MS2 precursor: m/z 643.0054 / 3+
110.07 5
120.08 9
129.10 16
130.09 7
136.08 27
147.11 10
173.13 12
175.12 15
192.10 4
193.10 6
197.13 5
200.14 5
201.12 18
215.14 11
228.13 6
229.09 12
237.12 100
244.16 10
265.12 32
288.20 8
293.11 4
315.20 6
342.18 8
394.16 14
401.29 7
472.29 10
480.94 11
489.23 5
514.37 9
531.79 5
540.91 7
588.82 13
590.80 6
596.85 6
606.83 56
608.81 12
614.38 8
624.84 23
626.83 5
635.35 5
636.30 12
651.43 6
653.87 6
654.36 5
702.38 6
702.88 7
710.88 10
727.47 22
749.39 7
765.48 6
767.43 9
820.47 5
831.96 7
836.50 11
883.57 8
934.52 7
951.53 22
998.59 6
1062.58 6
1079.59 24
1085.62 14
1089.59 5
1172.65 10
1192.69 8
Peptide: TYEINNLQDANHLIIR
Certainty: near certain, 99%
Alternative assignments: n/a
Mods: none; Theoretical neutral mass: 1925.9959 Da
Peaks accounted for: a2+ 237.12 | b2+ 265.12 | immonium Y 136.08 | y9+ 1079.59 | y8+ 951.53 | y1+ 175.12 | b3+ 394.16 | NN internal 229.09 | y7+ 836.50 | y12++ 710.88 | y4+ 514.37 | y13++ 767.43 | y10+ 1192.69 | y2+ 288.20 | INN internal 342.18 | y8-NH3+ 934.52 | y12-NH3++ isotope 702.88 | y14++ 831.96 | y3+ 401.29 | y11++ 653.87 | y10++ 596.85 | y6+ 765.48 | y12-NH3++ 702.38 | y5+ 651.43 | y9-NH3+ 1062.58 | IN internal 228.13 | IN-CO internal 200.14 | b4-H2O+ 489.23 | y9-NH3++ 531.79 | immonium H 110.07 | YE internal 293.11

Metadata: enzyme=trypsin. Instrument and fragmentation method: Orbitrap Exploris 480, HCD.